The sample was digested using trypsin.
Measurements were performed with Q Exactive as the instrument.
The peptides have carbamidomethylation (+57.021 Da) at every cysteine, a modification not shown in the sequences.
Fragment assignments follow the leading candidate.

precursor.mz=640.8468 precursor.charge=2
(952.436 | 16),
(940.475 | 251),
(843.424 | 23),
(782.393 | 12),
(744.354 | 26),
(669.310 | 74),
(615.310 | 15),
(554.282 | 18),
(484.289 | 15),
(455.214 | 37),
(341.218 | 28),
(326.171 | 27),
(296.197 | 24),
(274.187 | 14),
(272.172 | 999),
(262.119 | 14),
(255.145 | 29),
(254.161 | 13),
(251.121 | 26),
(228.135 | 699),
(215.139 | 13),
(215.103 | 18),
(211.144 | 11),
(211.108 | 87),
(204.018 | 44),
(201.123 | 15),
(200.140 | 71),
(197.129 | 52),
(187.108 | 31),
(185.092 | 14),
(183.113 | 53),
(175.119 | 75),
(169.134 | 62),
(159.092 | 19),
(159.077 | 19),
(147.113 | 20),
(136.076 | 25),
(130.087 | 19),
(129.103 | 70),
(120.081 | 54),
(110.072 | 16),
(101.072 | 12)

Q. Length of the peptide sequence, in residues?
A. Residues: 11.

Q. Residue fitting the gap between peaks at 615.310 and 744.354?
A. The separation is 129.044, consistent with glutamate (E) at residue mass 129.043.

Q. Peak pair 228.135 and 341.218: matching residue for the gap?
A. gap=113.083; residue=leucine or isoleucine (L/I); residue mass=113.084

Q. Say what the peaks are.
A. 169.13 (internal PV-CO); 175.12 (y1); 187.11 (internal VD-CO); 197.13 (internal PV); 200.14 (a2); 211.11 (b2-NH3); 211.14 (internal IP); 215.10 (internal VD); 228.14 (b2); 254.16 (y2-H2O); 255.15 (y2-NH3); 272.17 (y2); 326.17 (internal PVE); 341.22 (b3); 455.21 (internal PVEE); 554.28 (internal PVEEV); 615.31 (y5); 669.31 (internal PVEEVD); 744.35 (y6); 843.42 (y7); 940.48 (y8)

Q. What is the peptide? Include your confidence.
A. LNIPVEEVDPR
Conf.: very high
Other contenders: none found

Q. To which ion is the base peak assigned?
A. m/z 272.172, ion y2, the last 2 residues (PR), charge 1+.